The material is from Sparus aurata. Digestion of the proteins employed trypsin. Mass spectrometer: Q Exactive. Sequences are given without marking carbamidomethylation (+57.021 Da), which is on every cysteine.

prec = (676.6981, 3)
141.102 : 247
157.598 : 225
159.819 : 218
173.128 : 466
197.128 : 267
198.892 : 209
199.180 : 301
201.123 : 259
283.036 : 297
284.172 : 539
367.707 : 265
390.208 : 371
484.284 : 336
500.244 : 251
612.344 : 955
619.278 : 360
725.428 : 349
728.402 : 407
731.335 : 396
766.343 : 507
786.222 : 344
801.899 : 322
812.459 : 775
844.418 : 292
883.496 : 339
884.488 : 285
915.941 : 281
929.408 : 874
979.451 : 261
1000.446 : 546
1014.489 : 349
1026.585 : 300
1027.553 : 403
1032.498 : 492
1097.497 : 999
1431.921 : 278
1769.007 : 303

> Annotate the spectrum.
y2 at 284.172, y4 at 484.284, y6 at 612.344, y7 at 725.428, b6 at 731.335, y8 at 812.459, b7 at 844.418, y9 at 883.496, b9-H2O at 1014.489, b9 at 1032.498

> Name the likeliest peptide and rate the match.
KVDIDCLSTLASLGATVHK [confident]

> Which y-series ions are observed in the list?
y2, y4, y6, y7, y8 and y9.

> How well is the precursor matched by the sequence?
Against the calculated m/z of 676.6980, the error is +0.2 ppm.

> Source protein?
Adenylosuccinate lyase (ADSL, A0A671WJR6), residues 266 to 284.

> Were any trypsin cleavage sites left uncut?
1, C-terminal to K1.